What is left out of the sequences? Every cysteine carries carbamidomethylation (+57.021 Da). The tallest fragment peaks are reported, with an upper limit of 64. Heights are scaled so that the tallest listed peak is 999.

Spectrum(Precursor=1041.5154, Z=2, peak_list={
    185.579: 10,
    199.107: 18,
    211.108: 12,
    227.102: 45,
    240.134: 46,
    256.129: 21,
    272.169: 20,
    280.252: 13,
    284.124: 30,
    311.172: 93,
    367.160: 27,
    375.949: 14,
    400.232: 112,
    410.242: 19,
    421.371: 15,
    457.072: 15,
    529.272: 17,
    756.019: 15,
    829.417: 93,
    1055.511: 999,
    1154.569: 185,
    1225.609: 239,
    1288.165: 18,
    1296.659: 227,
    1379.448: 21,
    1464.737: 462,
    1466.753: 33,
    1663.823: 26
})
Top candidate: FSQGPTPAAAVPEGTAAEGAPR, probability 90%
Formula: C90H140N26O31
Intensity explained: 92%
Bonds covered: 9 of 21
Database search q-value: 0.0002
Protein match: tRNA-dihydrouridine(47) synthase [NAD(P)(+)]-like (DUS3L, Q96G46)
Residues: 235-256
Fragment assignments:
y11: 1055.51
y16: 1464.74
y13: 1225.61
y14: 1296.66
y12: 1154.57
y4: 400.23
y9: 829.42
int(PAAA): 311.17
int(PAA): 240.13
int(PE): 227.10
int(PEG): 284.12
int(GPT): 256.13
y2: 272.17
int(PAAAV): 410.24
int(PT): 199.11
y5: 529.27

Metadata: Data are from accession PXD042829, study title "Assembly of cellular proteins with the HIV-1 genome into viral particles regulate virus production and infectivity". The sample was taken from Homo sapiens. Conditions of this sample: strain: SupT1; material: whole-cell lysate; dataset: whole-cell proteome. Enzyme: trypsin. Acquisition was done on Q Exactive. Peaks come from MaxQuant's processed lists, in which most multiply charged fragments are given as 1+.